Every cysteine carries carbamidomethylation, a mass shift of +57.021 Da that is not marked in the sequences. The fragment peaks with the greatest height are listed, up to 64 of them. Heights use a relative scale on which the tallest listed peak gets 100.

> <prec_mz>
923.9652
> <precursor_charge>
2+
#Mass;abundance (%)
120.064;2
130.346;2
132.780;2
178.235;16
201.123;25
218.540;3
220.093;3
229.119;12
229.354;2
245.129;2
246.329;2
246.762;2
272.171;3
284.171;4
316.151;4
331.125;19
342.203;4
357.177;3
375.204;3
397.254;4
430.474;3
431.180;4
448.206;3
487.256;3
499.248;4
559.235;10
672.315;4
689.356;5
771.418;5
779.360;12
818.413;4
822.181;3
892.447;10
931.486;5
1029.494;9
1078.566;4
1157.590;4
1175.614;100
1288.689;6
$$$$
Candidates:
* DISDQLPFLEYELHK 0.50
* DLSDQLPFLEYELHK 0.50
Peaks accounted for (best match):
- 284.17: y2 +HK
- 397.25: y3 +L
- 689.36: y5 +YE
- 818.41: y6 +E
- 931.49: y7 +L
- 1078.57: y8 +F
- 1175.61: y9 +P
- 1288.69: y10 +L
- 229.12: b2 +DI
- 316.15: b3 +S
- 431.18: b4 +D
- 559.24: b5 +Q
- 672.32: b6 +L
- 1157.59: y9-H2O
- 201.12: a2
- 245.13: int(PF)
- 331.13: int(SDQ)
- 357.18: int(DQL)
- 487.26: int(PFLE)
- 779.36: int(PFLEYE)

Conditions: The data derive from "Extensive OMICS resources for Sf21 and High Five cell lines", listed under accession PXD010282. The study covers Spodoptera frugiperda and Trichoplusia ni. Digested with trypsin. These are deconvoluted peaks, so an ion of higher charge, the precursor included, can appear at its 1+ m/z.